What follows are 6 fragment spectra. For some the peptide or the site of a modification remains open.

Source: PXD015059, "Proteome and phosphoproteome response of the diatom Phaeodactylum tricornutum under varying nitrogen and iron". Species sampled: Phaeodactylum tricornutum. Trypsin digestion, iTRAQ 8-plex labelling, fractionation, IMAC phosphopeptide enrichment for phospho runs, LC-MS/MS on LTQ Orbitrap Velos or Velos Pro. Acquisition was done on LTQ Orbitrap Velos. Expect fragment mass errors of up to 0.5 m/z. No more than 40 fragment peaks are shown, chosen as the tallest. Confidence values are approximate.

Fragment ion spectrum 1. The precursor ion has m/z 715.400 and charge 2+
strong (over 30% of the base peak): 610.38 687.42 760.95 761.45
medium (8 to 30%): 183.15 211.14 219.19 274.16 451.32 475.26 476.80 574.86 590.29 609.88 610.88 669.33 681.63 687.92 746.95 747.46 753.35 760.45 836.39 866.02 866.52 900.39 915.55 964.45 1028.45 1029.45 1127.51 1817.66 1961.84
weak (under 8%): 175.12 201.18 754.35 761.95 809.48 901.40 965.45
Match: no reliable match
Precursor neutral mass: 1428.785 Da

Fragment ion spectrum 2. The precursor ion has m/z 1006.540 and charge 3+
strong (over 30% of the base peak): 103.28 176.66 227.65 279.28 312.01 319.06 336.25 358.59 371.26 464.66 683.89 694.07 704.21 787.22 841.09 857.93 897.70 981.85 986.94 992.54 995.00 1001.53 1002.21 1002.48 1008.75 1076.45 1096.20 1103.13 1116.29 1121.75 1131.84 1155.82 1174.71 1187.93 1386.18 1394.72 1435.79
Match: not identified
Precursor neutral mass: 3016.598 Da

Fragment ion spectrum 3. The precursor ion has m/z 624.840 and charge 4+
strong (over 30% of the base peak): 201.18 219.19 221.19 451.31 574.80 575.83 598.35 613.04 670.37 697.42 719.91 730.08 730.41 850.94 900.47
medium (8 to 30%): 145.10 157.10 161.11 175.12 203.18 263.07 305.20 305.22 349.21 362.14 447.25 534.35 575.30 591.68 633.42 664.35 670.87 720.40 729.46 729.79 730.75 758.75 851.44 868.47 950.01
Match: no reliable match
Precursor neutral mass: 2495.331 Da

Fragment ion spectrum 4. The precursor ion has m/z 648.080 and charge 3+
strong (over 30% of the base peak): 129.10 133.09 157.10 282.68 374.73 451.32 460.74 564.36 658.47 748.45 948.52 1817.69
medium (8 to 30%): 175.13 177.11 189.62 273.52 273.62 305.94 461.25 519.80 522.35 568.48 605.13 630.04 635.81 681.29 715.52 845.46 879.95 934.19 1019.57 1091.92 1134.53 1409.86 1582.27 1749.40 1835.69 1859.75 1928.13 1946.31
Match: [iTRAQ8plex]-K[iTRAQ8plex]ADVINEIK[iTRAQ8plex] [fairly confident, 95%]
Molecular formula: C66[13C]21H152N21[15N]3O24 | Theoretical neutral mass: 1941.2027 Da | Bonds covered: 6 of 8 | Precursor neutral mass: 1941.218 Da
Fragment matches:
282.68	y2++
451.32	y1
460.74	y5++
564.36	y2
568.48	b5++
681.29	b7-H2O++ or b7-NH3++
1019.57	y6
1134.53	y7

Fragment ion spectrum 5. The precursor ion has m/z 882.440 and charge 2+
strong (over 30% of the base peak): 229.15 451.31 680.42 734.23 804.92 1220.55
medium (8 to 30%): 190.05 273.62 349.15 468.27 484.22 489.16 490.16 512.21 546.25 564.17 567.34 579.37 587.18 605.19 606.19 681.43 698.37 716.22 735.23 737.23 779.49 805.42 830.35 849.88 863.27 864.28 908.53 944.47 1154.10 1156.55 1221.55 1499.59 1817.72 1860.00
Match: none found
Precursor neutral mass: 1762.865 Da

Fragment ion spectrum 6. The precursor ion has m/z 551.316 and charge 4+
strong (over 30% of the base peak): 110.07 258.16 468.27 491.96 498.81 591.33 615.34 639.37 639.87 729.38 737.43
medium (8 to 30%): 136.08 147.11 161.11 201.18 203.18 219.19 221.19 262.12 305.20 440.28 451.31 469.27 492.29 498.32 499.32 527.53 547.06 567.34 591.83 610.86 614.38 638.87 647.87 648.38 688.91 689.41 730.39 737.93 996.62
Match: [iTRAQ8plex]-S[Phospho]K[iTRAQ8plex]TSIP[Oxidation]GVNYK[iTRAQ8plex] [tentative, 50%]; else [iTRAQ8plex]-SK[iTRAQ8plex]T[Phospho]SIP[Oxidation]GVNYK[iTRAQ8plex] [doubtful, 35%]; else [iTRAQ8plex]-SK[iTRAQ8plex]TS[Phospho]IP[Oxidation]GVNYK[iTRAQ8plex] [doubtful, 15%]
The fragments leave the site open.
Precursor neutral mass: 2201.235 Da
Fragment matches for the first candidate:
136.08	imm(Y)
451.31	y1
499.32	y6++
610.86	b6-H3PO4++
614.38	y2
639.37	b7-H3PO4++
689.41	b8-H3PO4++
737.93	b8++